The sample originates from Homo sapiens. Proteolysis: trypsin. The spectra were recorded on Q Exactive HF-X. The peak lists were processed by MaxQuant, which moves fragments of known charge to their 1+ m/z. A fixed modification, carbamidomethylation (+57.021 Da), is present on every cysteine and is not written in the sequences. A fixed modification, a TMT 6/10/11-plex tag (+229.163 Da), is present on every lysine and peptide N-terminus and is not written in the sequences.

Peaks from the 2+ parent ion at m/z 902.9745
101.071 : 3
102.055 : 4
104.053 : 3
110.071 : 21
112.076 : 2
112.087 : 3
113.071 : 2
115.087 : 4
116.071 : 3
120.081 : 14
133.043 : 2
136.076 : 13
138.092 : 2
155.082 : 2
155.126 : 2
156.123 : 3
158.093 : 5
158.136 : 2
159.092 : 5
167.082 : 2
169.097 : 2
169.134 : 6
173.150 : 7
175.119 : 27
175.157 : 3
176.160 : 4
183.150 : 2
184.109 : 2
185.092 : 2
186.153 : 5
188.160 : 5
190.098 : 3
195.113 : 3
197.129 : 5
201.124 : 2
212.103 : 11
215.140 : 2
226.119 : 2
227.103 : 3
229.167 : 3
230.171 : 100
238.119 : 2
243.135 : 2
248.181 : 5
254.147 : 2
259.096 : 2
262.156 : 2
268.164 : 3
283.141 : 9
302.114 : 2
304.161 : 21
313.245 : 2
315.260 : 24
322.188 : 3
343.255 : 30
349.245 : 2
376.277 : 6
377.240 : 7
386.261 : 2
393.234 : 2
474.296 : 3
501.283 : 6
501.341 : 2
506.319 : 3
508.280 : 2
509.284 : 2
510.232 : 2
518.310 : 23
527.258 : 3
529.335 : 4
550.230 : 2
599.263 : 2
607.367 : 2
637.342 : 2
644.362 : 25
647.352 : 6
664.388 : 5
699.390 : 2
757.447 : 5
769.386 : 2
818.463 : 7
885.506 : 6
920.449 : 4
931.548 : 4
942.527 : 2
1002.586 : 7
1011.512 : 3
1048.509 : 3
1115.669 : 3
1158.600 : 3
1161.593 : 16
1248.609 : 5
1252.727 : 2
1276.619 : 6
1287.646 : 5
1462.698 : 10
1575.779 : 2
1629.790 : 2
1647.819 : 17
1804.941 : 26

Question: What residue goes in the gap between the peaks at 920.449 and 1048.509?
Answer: Peak-to-peak difference 128.060; matches glutamine (Q), residue mass 128.059.

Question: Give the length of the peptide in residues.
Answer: 13 amino acid residues.

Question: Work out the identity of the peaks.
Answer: y1 175.119 | y2 322.188 | y4 518.310 | y5 647.352 | y8 920.449 | y9 1048.509 | y10 1161.593 | y11 1276.619 | y12 1462.698 | b1 343.255 | b2 529.335 | b3 644.362 | b4 757.447 | b5 885.506 | b6 942.527 | b8 1158.600 | b9 1287.646 | y1-NH3 158.093 | y4-NH3 501.283 | a1 315.260 | a2 501.341 | precursor 1804.941 | Imm-Q 101.071 | Imm-E 102.055 | Imm-R-NH3 112.087 | Imm-F 120.081 | Imm-W 159.092 | whole tag 230.171

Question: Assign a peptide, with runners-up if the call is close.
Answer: IWDLQGSEEPVFR [very strong]

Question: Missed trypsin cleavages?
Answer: None present.

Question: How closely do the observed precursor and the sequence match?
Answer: Error in ppm: -0.8 (calculated m/z 902.9752).

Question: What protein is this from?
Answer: WD repeat-containing protein 74 (WDR74, Q6RFH5), residues 157 to 169.

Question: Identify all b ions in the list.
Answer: b1, b2, b3, b4, b5, b6, b8 and b9.